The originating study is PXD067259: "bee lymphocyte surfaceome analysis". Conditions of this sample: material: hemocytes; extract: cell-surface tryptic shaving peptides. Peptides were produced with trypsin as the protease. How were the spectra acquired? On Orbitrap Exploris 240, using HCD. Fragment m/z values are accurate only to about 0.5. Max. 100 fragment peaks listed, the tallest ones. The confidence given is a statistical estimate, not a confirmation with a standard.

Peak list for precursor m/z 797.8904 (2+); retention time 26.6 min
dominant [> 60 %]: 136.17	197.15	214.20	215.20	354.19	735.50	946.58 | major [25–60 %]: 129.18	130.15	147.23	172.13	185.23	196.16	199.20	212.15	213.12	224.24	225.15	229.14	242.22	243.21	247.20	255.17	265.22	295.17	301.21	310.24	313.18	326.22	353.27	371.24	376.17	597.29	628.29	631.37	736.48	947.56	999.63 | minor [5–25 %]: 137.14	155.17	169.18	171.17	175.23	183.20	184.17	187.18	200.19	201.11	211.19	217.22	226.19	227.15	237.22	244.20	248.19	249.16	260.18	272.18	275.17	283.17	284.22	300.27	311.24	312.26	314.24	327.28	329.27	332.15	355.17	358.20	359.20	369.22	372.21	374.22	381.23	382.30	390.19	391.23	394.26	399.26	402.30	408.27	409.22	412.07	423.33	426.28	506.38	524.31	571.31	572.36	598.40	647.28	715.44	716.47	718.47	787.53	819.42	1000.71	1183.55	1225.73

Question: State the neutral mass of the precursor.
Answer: The expression (m/z − 1.00728) × 2 evaluates to 1593.766 Da.

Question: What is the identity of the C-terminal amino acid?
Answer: The residue is lysine (K).

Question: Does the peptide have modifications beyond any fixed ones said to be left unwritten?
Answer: Modifications to report: none.

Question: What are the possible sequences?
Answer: QLEYDPNPNTLYK (almost certain, 99%)

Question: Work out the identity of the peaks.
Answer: 147.23 is y1, 310.24 is y2, 423.33 is y3, 524.31 is y4, 735.50 is y6, 946.58 is y8, 242.22 is b2, 371.24 is b3, 129.18 is y1-H2O, 224.24 is b2-H2O, 225.15 is b2-NH3, 353.27 is b3-H2O, 354.19 is b3-NH3, 631.37 is b5-H2O, 214.20 is a2, 506.38 is y4-H2O or a4, 136.17 is imm. Y, 355.17 is b3-NH3 isotope, 736.48 is y6 isotope, 947.56 is y8 isotope

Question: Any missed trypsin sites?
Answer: No missed cleavages.

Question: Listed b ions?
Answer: b2 and b3.

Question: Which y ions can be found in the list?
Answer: y1, y2, y3, y4, y6 and y8.